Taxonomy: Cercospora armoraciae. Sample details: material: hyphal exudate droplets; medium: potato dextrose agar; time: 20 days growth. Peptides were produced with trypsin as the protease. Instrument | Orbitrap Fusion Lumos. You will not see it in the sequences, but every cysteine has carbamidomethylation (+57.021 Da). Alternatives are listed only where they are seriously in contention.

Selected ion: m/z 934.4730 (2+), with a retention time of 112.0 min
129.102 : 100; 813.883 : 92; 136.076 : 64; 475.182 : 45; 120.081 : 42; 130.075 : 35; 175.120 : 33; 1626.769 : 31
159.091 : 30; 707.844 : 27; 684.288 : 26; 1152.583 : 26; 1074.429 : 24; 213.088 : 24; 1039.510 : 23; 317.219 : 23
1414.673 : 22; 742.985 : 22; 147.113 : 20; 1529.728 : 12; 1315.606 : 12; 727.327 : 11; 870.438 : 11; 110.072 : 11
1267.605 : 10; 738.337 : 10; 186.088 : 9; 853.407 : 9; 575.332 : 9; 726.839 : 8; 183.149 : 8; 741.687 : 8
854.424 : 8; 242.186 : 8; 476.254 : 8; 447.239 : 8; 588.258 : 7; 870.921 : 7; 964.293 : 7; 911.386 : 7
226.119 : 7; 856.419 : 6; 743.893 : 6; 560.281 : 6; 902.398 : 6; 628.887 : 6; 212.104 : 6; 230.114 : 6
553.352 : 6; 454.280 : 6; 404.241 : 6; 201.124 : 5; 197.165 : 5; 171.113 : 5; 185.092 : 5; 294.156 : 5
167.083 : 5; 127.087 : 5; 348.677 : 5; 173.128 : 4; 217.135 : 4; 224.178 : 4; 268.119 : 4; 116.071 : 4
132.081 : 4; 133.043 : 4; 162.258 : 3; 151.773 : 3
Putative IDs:
* KLPDFDIWYDVHGIK with a sodium ion in place of a proton (+21.982 Da) (unlocalised), probability 90%
Observed mass: 1866.931 Da
Peak assignments:
110.072  H immonium
120.081  F immonium
129.102  y1-H2O
136.076  Y immonium
147.113  y1
159.091  W immonium
171.113  internal GI
185.092  internal PD-CO
213.088  internal PD
224.178  b2-H2O
242.186  b2
294.156  internal VHG
317.219  y3
454.280  y4
475.182  internal PDFD
553.352  y5
707.844  b11++
813.883  y13++
853.407  y7
870.438  y14++
1039.510  y8
1152.583  y9
1267.605  y10
1315.606  b10
1414.673  b11
1529.728  y12
1626.769  y13